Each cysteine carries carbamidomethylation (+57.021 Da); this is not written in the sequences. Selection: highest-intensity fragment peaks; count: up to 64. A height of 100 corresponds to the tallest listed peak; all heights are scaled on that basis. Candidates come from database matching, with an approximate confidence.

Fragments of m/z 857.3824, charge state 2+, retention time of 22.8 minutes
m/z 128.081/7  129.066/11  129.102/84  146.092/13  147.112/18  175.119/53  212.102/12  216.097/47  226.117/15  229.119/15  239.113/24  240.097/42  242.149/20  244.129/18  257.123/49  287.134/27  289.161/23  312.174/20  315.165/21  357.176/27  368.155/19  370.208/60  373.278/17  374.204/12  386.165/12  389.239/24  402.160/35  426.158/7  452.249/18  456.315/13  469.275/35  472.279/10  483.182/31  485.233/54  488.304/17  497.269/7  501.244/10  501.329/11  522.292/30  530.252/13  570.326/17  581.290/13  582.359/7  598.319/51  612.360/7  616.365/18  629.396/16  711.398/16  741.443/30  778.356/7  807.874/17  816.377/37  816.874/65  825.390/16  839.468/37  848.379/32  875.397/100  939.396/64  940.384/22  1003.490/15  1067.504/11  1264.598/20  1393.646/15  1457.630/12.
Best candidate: QQEGGFKPNYM(ox)ENR
Assignment confidence: strong
Molecular formula: C72H108N22O25S | Monoisotopic mass: 1712.7577 Da | Precursor mass error: -4.3 ppm | Intensity explained: 33% | Bonds covered: 6 of 13 | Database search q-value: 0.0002 | Protein: Paraspeckle component 1 (Pspc1, Q8R326) | Observed mass: 1712.750 Da | Order not shown by the fragments: G4-F6, P8-E12
Assigned peaks: 175.119 -> y1; 239.113 -> b2-H2O; 240.097 -> b2-NH3; 257.123 -> b2; 289.161 -> y2; 368.155 -> b3-H2O; 386.165 -> b3; 426.158 -> b4-NH3; 483.182 -> b5-NH3; 501.244 -> y4-CH4SO; 848.379 -> precursor-H2O++; 875.397 -> y7-CH4SO; 939.396 -> y7; 1003.490 -> y8-CH4SO; 1067.504 -> y8; 1264.598 -> y11-CH4SO; 1393.646 -> y12-CH4SO; 1457.630 -> y12

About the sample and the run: Taxonomy: Mus musculus. The sample: material: male germ cells; time: round spermatids; fraction: fraction 1. Enzyme: trypsin. Fragmentation was carried out by HCD, with Q Exactive HF as the instrument.